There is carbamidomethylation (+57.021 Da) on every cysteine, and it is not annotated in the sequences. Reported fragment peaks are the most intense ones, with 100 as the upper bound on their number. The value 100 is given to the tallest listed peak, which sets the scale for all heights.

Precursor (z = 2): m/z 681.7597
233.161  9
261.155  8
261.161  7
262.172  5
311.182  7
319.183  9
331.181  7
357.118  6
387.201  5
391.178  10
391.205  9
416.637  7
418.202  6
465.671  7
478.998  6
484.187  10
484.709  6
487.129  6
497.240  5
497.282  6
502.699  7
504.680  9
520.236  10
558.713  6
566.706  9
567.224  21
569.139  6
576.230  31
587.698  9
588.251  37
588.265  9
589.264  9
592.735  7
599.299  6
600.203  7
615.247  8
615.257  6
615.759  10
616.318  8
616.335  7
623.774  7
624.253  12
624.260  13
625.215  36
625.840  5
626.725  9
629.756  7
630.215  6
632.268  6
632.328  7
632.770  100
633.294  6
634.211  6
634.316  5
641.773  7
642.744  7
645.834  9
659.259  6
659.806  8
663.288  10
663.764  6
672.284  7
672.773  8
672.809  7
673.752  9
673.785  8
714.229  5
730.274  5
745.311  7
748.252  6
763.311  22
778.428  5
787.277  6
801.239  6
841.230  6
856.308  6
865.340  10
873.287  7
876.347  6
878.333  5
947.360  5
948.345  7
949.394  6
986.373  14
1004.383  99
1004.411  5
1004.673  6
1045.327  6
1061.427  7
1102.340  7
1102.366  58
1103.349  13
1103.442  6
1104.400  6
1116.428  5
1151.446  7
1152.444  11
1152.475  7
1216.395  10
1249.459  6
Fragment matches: 233.161 -> a2 | 261.161 -> b2 | 387.201 -> b4-98 | 391.178 -> y3 | 502.699 -> y9-98^2 | 576.230 -> y10-98^2 | 600.203 -> b5 | 625.215 -> y10^2 | 632.770 -> precursor-98^2 | 745.311 -> b7-98 | 763.311 -> y6 | 878.333 -> y7 | 947.360 -> y8-98 | 1004.383 -> y9-98 | 1045.327 -> y8 | 1102.366 -> y9 | 1151.446 -> y10-98 | 1216.395 -> b10
Peptide: LFGS(+79.97)DNEEEDK (near certain, 99%)
Mods: phosphorylation on S4 | Calculated mass: 1361.5024 Da | Intensity explained: 40% | Bond coverage: 7 of 10 | From protein: Elongation factor 1-delta (EEF1D, P29692) | Protein positions: 159-169 | Neutral mass: 1361.505 Da | Specificity: one end was not made by the enzyme | Order taken from the database: N6-E8, E9-D10

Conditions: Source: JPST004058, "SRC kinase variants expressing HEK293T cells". Sample from Homo sapiens. Enzyme used for proteolysis: trypsin.